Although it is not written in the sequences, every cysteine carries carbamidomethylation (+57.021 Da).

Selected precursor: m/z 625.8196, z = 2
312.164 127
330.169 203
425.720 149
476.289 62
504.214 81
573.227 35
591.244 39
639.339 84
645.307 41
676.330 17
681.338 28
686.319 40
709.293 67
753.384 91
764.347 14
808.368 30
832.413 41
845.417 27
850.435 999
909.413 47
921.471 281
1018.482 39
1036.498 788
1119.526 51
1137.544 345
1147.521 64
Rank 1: LTDAPNYESLK
Est. probability: 99%
Modified residues: none
Monoisotopic mass: 1249.6190 Da
Bonds covered: 6 of 10
Stretches of unproven order: Y7-K11
Marked peaks:
m/z 330.169: b3
m/z 425.720: y7^2
m/z 504.214: PNYE internal
m/z 591.244: PNYES internal
m/z 639.339: y5
m/z 753.384: y6
m/z 850.435: y7
m/z 921.471: y8
m/z 1018.482: y9-18
m/z 1036.498: y9
m/z 1119.526: y10-18
m/z 1137.544: y10

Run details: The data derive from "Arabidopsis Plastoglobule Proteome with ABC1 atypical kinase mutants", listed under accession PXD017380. Organism of origin: Arabidopsis thaliana. Conditions of this sample: strain: Col-0; time: 2.5 weeks growth; medium: soil, 16 hour photoperiod. The proteins had been digested by trypsin. Recorded on Q Exactive.